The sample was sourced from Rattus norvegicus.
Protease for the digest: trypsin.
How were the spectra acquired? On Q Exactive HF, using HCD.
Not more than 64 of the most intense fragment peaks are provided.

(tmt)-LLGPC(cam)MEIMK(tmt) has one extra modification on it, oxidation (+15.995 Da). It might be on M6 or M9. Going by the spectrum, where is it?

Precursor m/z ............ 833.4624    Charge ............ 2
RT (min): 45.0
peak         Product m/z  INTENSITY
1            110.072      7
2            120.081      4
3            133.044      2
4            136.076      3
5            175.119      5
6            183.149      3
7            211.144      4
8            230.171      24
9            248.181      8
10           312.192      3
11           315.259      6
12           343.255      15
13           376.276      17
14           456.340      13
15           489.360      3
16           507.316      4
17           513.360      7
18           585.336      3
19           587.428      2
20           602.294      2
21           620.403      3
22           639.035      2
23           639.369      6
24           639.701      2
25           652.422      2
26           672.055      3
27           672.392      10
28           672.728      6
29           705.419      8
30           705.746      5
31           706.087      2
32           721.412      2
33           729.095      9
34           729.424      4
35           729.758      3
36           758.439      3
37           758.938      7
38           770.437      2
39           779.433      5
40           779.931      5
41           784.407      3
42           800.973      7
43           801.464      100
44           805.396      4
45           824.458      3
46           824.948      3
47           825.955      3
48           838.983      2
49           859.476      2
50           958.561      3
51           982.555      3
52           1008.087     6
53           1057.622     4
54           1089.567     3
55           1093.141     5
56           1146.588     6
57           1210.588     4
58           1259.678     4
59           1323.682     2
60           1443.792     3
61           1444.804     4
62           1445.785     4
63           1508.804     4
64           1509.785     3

Result: site M6, (tmt)-LLGPC(cam)M(ox)EIMK(tmt). The ions y2 at 507.316 and y3 at 620.403 fit M6 and not M9.

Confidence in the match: firm
Fragment annotation:
m/z 133.044: imm C(cam)
m/z 230.171: intact tag
m/z 315.259: a1
m/z 343.255: b1
m/z 376.276: y1
m/z 456.340: b2
m/z 507.316: y2
m/z 513.360: b3
m/z 620.403: y3
m/z 770.437: b5
m/z 801.464: precursor-CH4SO(2+)
m/z 824.458: precursor-H2O(2+)
m/z 824.948: precursor-NH3(2+)
m/z 1089.567: y7-CH4SO
m/z 1146.588: y8-CH4SO
m/z 1210.588: y8
m/z 1259.678: y9-CH4SO
m/z 1323.682: y9